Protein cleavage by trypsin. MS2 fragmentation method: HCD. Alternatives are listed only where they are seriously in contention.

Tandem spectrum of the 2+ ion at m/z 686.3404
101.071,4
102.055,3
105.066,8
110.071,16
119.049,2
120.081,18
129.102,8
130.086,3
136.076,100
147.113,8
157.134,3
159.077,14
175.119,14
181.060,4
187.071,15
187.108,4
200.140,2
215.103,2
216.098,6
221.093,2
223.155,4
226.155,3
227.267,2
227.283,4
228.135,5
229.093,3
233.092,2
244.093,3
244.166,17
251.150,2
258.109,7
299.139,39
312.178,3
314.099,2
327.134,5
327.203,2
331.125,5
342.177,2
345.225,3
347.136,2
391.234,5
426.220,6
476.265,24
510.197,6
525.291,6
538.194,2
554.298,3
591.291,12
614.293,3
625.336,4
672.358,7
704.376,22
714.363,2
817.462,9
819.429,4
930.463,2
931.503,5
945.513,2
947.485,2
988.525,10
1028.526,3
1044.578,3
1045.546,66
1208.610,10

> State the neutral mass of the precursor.
Applying (m/z − 1.00728) × 2 yields 1370.666 Da.

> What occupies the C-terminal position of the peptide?
Arginine, i.e. R.

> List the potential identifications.
YYGGNILDMGLR
Confidence in the match: near certain, 99%
Also possible: none found

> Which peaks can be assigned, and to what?
136.076 → imm Y
1045.546 → y10
299.139 → a2
476.265 → y4
704.376 → y6
175.119 → y1
591.291 → y5
988.525 → y9
1208.610 → y11
817.462 → y7
931.503 → y8
327.134 → b2
228.135 → internal NI
345.225 → y3
229.093 → internal GGN
1028.526 → y10-NH3
200.140 → internal NI-CO
538.194 → b5-NH3
342.177 → internal GGNI
221.093 → internal YG

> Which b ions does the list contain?
b2.

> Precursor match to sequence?
Calculated m/z 686.3399 implies an error of +0.7 ppm.